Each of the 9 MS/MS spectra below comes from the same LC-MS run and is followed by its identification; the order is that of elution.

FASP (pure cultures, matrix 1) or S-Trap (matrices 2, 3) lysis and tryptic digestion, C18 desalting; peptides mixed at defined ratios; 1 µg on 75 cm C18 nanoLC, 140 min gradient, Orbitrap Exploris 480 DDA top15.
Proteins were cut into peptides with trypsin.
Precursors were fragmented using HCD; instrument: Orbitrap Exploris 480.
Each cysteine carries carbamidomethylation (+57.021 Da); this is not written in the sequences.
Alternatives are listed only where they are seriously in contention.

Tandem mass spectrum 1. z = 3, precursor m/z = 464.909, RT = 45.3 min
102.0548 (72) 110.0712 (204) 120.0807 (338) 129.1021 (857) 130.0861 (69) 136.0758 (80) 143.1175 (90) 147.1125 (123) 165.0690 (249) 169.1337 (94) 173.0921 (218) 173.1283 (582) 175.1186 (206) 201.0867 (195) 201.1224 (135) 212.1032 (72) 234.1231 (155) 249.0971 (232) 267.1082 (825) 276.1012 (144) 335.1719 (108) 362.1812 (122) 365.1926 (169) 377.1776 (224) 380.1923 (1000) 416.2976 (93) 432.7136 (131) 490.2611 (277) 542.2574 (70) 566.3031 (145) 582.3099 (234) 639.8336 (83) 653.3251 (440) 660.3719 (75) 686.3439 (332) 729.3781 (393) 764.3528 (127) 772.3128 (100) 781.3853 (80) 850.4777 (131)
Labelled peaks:
y1 +K: 147.1125
y3 +IR: 416.2976
y5 +ED: 660.3719
y9^2: 566.3031
y10^2 +F: 639.8336
y1-H2O: 129.1021
y1-NH3: 130.0861
a2: 234.1231
imm E: 102.0548
imm F: 120.0807
Shortlist:
#1 NFDEVKEDIRK [90%]

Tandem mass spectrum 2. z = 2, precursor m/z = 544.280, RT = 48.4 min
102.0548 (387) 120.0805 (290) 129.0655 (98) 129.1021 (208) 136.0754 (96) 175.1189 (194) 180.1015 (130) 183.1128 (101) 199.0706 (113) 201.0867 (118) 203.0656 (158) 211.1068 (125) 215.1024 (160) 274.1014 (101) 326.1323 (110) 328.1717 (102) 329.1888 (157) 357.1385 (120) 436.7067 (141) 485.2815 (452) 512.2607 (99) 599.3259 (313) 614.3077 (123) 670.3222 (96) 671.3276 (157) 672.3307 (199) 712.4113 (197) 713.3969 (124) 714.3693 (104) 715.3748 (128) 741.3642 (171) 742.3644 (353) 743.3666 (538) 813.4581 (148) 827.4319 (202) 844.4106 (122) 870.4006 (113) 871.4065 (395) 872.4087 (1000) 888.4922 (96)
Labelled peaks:
y1 +R: 175.1189
y5: 485.2815
y6 +N: 599.3259
y7 +L: 712.4113
y8 +T: 813.4581
b2 +SD: 203.0656
b3 +A: 274.1014
b4-H2O: 357.1385
Shortlist:
#1 SDATLNPGGVR via the M+1 peak [90%]

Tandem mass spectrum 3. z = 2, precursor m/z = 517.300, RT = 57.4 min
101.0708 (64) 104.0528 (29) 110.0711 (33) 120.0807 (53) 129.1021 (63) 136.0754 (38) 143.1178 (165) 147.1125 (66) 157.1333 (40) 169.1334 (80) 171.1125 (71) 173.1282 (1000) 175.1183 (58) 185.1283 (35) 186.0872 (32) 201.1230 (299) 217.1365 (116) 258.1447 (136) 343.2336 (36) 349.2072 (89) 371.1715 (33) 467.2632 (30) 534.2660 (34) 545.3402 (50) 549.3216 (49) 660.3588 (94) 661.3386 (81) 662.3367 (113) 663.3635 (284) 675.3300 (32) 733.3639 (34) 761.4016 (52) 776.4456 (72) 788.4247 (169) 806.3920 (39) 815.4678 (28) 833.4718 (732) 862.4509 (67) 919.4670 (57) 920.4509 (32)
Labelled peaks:
y1 +K: 147.1125
y3 +TT: 349.2072
y5 +TV: 549.3216
y6 +N: 663.3635
y7 +I: 776.4456
y8 +G: 833.4718
b2 +SL: 201.1230
b3 +G: 258.1447
y1-H2O: 129.1021
y8-H2O: 815.4678
b5-H2O: 467.2632
a2: 173.1282
internal-LG-CO: 143.1178
internal-LG: 171.1125
Shortlist:
#1 SLGINTVTTK [99%]

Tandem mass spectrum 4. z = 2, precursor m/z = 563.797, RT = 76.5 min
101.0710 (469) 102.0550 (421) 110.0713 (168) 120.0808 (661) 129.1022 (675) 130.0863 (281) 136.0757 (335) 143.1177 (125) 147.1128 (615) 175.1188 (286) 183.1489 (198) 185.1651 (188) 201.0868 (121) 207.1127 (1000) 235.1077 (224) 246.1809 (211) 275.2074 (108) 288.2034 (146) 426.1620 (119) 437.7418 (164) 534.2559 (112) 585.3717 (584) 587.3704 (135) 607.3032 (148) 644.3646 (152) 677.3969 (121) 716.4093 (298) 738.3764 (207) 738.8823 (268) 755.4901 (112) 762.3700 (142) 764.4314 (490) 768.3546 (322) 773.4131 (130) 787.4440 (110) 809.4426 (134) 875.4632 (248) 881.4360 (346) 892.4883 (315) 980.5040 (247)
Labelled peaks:
y1 +K: 147.1128
y2 +V: 246.1809
y6: 677.3969
y7 +S: 764.4314
y8 +Q: 892.4883
b2 +SF: 235.1077
y1-H2O: 129.1022
y1-NH3: 130.0863
y8-NH3: 875.4632
y8-H2O^2: 437.7418
a2: 207.1127
imm Q: 101.0710
imm F: 120.0808
Shortlist:
#1 SFQSAFNVVK [99%]

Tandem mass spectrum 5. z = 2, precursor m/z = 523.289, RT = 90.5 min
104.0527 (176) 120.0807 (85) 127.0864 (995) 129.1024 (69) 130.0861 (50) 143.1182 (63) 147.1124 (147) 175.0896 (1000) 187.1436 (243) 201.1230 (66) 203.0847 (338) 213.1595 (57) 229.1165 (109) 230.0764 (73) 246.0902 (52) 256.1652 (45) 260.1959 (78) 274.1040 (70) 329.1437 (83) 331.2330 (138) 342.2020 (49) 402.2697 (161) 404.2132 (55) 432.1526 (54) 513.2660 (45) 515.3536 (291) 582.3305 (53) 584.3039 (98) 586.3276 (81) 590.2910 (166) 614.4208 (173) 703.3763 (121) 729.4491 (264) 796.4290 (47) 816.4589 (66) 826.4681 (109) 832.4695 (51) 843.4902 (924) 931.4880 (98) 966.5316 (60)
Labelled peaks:
y1 +K: 147.1124
y2 +L: 260.1959
y3 +A: 331.2330
y4 +A: 402.2697
y5 +L: 515.3536
y6 +V: 614.4208
y7 +D: 729.4491
y8 +N: 843.4902
b2 +AM: 203.0847
b4 +ND: 432.1526
y1-H2O: 129.1024
y1-NH3: 130.0861
y8-NH3: 826.4681
a2: 175.0896
internal-VL: 213.1595
internal-ND: 230.0764
internal-MN: 246.0902
internal-LAA: 256.1652
internal-NDV: 329.1437
imm M: 104.0527
Shortlist:
#1 AMNDVLAALK [99%]

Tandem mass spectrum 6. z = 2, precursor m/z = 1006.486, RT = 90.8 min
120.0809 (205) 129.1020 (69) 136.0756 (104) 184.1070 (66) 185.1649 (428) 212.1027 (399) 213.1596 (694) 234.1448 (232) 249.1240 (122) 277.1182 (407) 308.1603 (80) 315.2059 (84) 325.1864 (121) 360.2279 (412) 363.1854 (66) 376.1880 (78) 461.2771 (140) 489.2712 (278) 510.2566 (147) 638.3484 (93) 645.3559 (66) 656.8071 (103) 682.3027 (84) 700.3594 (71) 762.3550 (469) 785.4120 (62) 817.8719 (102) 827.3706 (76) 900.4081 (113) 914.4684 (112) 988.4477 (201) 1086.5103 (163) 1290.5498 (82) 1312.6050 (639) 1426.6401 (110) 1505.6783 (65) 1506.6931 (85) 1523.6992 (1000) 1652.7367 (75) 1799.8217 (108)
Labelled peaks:
y2 +SK: 234.1448
y3 +E: 363.1854
y4 +F: 510.2566
y5 +K: 638.3484
y6 +F: 785.4120
y7 +E: 914.4684
y9 +GD: 1086.5103
y11 +PE: 1312.6050
y11^2: 656.8071
y12 +N: 1426.6401
y13 +P: 1523.6992
y13^2: 762.3550
y14 +E: 1652.7367
y15 +F: 1799.8217
y15^2: 900.4081
b2 +IV: 213.1596
b3 +F: 360.2279
b4 +E: 489.2712
b6 +PN: 700.3594
y1-H2O: 129.1020
y13-H2O: 1505.6783
y14-H2O^2: 817.8719
a2: 185.1649
a4: 461.2771
internal-PN-CO: 184.1070
internal-PN: 212.1027
internal-FE-CO: 249.1240
internal-FE: 277.1182
internal-VFE: 376.1880
imm F: 120.0809
y13-H2O iso1: 1506.6931
Shortlist:
#1 IVFEPNPEGDEFKFESK [99%]

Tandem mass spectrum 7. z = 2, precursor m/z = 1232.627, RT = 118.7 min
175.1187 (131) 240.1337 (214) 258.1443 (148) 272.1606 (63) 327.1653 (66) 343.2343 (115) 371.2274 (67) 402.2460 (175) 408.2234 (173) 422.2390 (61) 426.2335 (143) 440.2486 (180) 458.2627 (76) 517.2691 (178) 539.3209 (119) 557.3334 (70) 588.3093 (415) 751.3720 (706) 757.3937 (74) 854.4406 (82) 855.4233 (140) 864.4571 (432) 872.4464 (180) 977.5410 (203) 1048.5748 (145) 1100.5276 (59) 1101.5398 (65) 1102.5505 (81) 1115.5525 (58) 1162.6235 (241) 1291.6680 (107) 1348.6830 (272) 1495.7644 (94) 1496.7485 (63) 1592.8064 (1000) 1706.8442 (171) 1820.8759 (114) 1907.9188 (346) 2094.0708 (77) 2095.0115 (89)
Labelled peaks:
y1 +R: 175.1187
y3 +NL: 402.2460
y4 +D: 517.2691
y5 +A: 588.3093
y6 +Y: 751.3720
y7 +L: 864.4571
y8 +L: 977.5410
y9 +A: 1048.5748
y10 +N: 1162.6235
y11 +E: 1291.6680
y12 +G: 1348.6830
y13 +F: 1495.7644
y14 +P: 1592.8064
y15 +N: 1706.8442
y16 +N: 1820.8759
y17 +S: 1907.9188
b3 +VSA: 258.1443
b4 +I: 371.2274
b5 +S: 458.2627
b6 +V: 557.3334
b9 +SNN: 872.4464
b3-H2O: 240.1337
b5-H2O: 440.2486
b6-H2O: 539.3209
b9-H2O: 854.4406
b9-NH3: 855.4233
a4: 343.2343
internal-SAI: 272.1606
Shortlist:
#1 VSAISVSNNPFGENALLYADNLR [99%]

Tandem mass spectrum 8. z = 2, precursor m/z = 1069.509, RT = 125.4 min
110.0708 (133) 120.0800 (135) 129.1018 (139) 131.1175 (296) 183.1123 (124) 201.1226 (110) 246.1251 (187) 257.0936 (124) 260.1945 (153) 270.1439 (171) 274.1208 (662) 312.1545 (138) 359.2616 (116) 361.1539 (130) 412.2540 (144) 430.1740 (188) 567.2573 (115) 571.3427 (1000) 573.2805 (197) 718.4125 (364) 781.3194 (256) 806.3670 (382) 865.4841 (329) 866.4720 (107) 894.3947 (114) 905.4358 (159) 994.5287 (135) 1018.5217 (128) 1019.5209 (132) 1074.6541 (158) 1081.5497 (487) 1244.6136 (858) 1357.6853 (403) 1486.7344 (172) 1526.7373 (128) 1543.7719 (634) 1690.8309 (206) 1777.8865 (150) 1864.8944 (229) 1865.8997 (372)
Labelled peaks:
y2 +IK: 260.1945
y3 +V: 359.2616
y5 +PD: 571.3427
y6 +F: 718.4125
y7 +F: 865.4841
y8 +E: 994.5287
y9 +S: 1081.5497
y10 +Y: 1244.6136
y11 +I: 1357.6853
y12 +E: 1486.7344
y13 +G: 1543.7719
y14 +F: 1690.8309
y15 +S: 1777.8865
y16 +S: 1864.8944
b2 +IC: 274.1208
b3 +S: 361.1539
b7: 781.3194
b8 +I: 894.3947
y1-H2O: 129.1018
y13-NH3: 1526.7373
b4-H2O: 430.1740
a2: 246.1251
internal-PDV: 312.1545
imm F: 120.0800
y16 iso1: 1865.8997
Shortlist:
#1 ICSSFGEIYSEFFPDVIK [99%]

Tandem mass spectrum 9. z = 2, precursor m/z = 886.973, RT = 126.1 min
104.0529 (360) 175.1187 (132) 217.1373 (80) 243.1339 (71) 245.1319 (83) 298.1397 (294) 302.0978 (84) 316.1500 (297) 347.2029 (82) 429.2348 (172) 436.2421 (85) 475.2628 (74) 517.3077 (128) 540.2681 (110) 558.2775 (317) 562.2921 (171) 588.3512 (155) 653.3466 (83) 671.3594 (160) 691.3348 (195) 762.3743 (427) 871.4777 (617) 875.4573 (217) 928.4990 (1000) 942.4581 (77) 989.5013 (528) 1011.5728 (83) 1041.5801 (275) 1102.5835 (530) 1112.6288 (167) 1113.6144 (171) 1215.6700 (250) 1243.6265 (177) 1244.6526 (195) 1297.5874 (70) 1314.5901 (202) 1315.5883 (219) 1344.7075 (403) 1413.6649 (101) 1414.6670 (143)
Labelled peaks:
y1 +R: 175.1187
y5: 475.2628
y6 +S: 562.2921
y7 +E: 691.3348
y8 +A: 762.3743
y9 +L: 875.4573
y10 +N: 989.5013
y11 +L: 1102.5835
y12 +I: 1215.6700
y13 +E: 1344.7075
b3 +DSL: 316.1500
b4 +I: 429.2348
b5 +E: 558.2775
b6 +I: 671.3594
b9 +LNL: 1011.5728
b3-H2O: 298.1397
b5-H2O: 540.2681
b6-H2O: 653.3466
internal-IE: 243.1339
Shortlist:
#1 DSLIEILNLAESGSGVR [99%]